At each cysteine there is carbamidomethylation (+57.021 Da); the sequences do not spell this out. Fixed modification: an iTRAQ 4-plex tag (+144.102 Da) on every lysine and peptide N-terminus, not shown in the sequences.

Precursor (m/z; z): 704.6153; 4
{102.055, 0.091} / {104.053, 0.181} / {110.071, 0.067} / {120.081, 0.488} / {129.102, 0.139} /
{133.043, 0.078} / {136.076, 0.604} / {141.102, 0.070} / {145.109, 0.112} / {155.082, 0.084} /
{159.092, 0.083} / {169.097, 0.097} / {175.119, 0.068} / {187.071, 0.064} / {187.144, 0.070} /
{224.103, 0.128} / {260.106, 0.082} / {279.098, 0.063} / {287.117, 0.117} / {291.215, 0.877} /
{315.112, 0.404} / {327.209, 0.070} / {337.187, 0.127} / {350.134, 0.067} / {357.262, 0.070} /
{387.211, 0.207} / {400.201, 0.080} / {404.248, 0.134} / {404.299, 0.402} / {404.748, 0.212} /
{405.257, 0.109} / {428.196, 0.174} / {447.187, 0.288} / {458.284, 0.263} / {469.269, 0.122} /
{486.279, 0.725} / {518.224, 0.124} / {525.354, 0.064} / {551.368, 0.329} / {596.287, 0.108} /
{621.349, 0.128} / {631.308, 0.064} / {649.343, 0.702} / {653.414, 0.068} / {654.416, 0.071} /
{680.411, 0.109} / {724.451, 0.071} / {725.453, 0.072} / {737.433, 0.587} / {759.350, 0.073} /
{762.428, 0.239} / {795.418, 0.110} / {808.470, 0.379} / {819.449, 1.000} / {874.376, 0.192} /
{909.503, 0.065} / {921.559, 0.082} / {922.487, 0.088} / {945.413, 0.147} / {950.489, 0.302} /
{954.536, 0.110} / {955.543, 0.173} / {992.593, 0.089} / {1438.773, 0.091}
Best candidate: GQGVYLGMPGCLPAYDALAGEFIK (0.99)
Modifications: only the fixed ones | Elemental formula: C123[13C]6H199N29[15N]2O35S2 | Calculated monoisotopic mass: 2814.4328 Da | Precursor error: -0.3 ppm | Intensity explained: 76% | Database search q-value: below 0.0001 | From protein: Endoplasmic reticulum resident protein 29 (Erp29, P57759) | Position in protein: 149-172 | Residues the ladder does not order: G1-G3, P9-L12, P13-D16
Assignments:
{102.055, 0.091} (imm. E) / {104.053, 0.181} (imm. M) / {110.071, 0.067} (?) / {120.081, 0.488} (imm. F) / {129.102, 0.139} (?) /
{133.043, 0.078} (imm. C(cam)) / {136.076, 0.604} (imm. Y) / {141.102, 0.070} (internal-PA-CO) / {145.109, 0.112} (cleaved tag) / {155.082, 0.084} (internal-PG) /
{159.092, 0.083} (?) / {169.097, 0.097} (internal-PA) / {175.119, 0.068} (?) / {187.071, 0.064} (internal-DA) / {187.144, 0.070} (?) /
{224.103, 0.128} (?) / {260.106, 0.082} (?) / {279.098, 0.063} (internal-YD) / {287.117, 0.117} (?) / {291.215, 0.877} (y1) /
{315.112, 0.404} (internal-PGC) / {327.209, 0.070} (?) / {337.187, 0.127} (?) / {350.134, 0.067} (internal-AYD) / {357.262, 0.070} (?) /
{387.211, 0.207} (b3) / {400.201, 0.080} (?) / {404.248, 0.134} (?) / {404.299, 0.402} (y2) / {404.748, 0.212} (?) /
{405.257, 0.109} (?) / {428.196, 0.174} (internal-PGCL) / {447.187, 0.288} (internal-PAYD) / {458.284, 0.263} (a4) / {469.269, 0.122} (?) /
{486.279, 0.725} (b4) / {518.224, 0.124} (internal-PAYDA) / {525.354, 0.064} (?) / {551.368, 0.329} (y3) / {596.287, 0.108} (internal-PGCLPA) /
{621.349, 0.128} (a5) / {631.308, 0.064} (internal-PAYDAL) / {649.343, 0.702} (b5) / {653.414, 0.068} (?) / {654.416, 0.071} (?) /
{680.411, 0.109} (y4) / {724.451, 0.071} (?) / {725.453, 0.072} (?) / {737.433, 0.587} (y5) / {759.350, 0.073} (?) /
{762.428, 0.239} (b6) / {795.418, 0.110} (?) / {808.470, 0.379} (y6) / {819.449, 1.000} (b7) / {874.376, 0.192} (?) /
{909.503, 0.065} (?) / {921.559, 0.082} (y7) / {922.487, 0.088} (?) / {945.413, 0.147} (?) / {950.489, 0.302} (b8) /
{954.536, 0.110} (?) / {955.543, 0.173} (?) / {992.593, 0.089} (y8) / {1438.773, 0.091} (y12)

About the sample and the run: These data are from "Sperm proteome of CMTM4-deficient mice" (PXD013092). The sample analysed here came from Mus musculus. Recorded for this sample: material: sperm; itraq mix: Cmtm4 knockout and wild type. The enzyme used for digestion was trypsin. The data come from Q Exactive.